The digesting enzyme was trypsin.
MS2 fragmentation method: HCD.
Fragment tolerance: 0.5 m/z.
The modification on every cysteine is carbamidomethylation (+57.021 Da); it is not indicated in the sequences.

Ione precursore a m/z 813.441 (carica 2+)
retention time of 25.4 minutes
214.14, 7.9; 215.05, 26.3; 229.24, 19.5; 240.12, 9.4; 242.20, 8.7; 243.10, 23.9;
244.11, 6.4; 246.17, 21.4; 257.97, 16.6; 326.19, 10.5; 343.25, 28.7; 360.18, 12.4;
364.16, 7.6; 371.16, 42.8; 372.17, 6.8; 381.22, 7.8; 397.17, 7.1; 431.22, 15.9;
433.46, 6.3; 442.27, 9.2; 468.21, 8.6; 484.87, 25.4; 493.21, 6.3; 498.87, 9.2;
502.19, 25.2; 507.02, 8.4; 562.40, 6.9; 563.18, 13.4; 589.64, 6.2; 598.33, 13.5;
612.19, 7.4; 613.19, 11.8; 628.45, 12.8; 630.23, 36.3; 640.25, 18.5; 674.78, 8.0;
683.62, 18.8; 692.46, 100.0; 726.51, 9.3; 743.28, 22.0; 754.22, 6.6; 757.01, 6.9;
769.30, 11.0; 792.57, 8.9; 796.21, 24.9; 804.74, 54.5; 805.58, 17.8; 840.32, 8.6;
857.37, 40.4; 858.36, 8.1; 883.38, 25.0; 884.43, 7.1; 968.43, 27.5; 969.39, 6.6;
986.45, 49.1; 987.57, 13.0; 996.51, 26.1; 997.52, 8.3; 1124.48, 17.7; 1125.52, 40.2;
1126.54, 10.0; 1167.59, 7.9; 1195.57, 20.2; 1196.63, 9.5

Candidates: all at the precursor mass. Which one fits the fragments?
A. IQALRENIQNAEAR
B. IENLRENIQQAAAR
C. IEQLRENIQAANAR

(C)

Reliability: high, 99%
Ions assigned: 246.17 y2; 360.18 y3; 431.22 y4; 502.19 y5; 630.23 y6; 743.28 y7; 857.37 y8; 986.45 y9; 628.45 y11++; 692.46 y12++; 757.01 y13++; 243.10 b2; 371.16 b3; 640.25 b5; 769.30 b6; 883.38 b7; 442.27 b7++; 996.51 b8; 498.87 b8++; 1195.57 b10; 598.33 b10++; 613.19 y6-NH3; 840.32 y8-NH3; 968.43 y9-H2O; 1125.52 y10-NH3; 215.05 a2; 1167.59 a10; 343.25 a3 or y3-NH3; 1124.48 b9 or y10-H2O; 804.74 precursor-H2O++; 858.36 y8 isotope; 884.43 b7 isotope; 987.57 y9 isotope; 997.52 b8 isotope; 1126.54 y10-NH3 isotope; 1196.63 b10 isotope